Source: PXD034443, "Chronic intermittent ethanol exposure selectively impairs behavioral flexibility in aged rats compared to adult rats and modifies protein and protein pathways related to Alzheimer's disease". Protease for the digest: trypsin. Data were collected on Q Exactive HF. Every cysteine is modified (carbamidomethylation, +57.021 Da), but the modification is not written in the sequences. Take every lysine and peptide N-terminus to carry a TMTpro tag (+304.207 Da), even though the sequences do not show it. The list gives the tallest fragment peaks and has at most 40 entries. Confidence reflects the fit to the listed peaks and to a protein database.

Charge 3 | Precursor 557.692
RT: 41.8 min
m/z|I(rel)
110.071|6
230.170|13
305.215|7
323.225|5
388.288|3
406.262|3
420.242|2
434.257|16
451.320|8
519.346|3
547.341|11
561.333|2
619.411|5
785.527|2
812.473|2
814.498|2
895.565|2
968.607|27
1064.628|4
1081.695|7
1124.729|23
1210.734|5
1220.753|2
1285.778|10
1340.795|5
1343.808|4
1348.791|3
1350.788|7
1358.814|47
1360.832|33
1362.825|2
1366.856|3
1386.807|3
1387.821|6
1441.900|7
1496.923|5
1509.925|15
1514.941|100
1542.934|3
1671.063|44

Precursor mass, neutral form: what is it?
Mass (neutral) 1670.054 Da, computed as (m/z − 1.00728) × 3.

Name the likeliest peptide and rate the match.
{"ELPSGKK": "fairly confident"}

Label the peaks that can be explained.
  305.215 whole tag
  406.262 a1
  434.257 b1
  451.320 y1
  519.346 a2
  547.341 b2
  619.411 y6++
  1124.729 y5
  1220.753 b6
  1671.063 p

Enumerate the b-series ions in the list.
b1, b2 and b6.